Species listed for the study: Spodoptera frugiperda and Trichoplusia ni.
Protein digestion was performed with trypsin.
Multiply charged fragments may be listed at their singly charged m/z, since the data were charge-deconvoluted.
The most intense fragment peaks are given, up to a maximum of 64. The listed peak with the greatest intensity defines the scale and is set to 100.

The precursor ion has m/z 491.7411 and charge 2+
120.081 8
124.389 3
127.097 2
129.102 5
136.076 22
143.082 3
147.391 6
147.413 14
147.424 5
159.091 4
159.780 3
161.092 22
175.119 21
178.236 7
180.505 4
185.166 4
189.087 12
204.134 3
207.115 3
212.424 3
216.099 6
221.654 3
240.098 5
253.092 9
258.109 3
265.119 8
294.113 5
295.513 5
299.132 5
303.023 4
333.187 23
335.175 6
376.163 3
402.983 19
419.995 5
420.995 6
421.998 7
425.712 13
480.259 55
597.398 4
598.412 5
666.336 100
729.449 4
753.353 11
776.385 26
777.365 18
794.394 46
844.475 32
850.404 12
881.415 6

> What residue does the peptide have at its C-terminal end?
R, that is, arginine.

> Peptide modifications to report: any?
No, none to report.

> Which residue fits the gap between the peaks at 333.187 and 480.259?
A difference of 147.072 is observed; it matches phenylalanine (F), residue mass 147.068.

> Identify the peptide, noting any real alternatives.
TSQWFSAR (prob. 99%)

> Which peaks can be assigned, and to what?
175.119 = y1+ | 333.187 = y3+ | 480.259 = y4+ | 666.336 = y5+ | 794.394 = y6+ | 189.087 = b2+ | 776.385 = y6-H2O+ | 777.365 = y6-NH3+ | 299.132 = b3-H2O+ | 161.092 = a2+ | 216.099 = int SQ | 120.081 = imm F | 159.091 = imm W

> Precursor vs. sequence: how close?
A theoretical m/z of 491.7407 puts the error at +0.8 ppm.

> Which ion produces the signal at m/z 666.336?
For m/z 666.336, the assignment is y5+: the last 5 residues (WFSAR), charge 1+.

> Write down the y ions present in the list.
y1, y3, y4, y5 and y6.